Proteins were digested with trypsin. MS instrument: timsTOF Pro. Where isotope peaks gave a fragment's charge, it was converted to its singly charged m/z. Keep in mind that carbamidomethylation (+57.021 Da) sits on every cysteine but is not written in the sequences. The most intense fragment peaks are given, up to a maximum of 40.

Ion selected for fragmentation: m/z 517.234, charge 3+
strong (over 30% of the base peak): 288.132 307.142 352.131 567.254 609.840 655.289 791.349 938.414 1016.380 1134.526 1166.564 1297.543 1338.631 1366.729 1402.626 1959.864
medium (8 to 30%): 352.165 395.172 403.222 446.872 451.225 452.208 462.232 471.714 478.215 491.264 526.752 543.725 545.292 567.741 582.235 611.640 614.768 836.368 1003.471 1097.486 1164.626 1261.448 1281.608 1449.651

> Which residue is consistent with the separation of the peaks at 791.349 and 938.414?
The difference is 147.065, which corresponds to phenylalanine (F), residue mass 147.068.

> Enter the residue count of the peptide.
Residue count: 12.

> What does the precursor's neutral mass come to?
In daltons, 1548.680, from (m/z − 1.00728) × 3.

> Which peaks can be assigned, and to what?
{"y2": 307.142, "y4": 567.254, "y6": 791.349, "y7": 938.414, "y11": 1402.626, "b3": 352.165, "y10-CH4SO": 1281.608, "y11-CH4SO": 1338.631, "internal GFM(+15.99)": 352.131}

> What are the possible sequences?
FGFM(+15.99)IFHSPYCK (confidence 99%)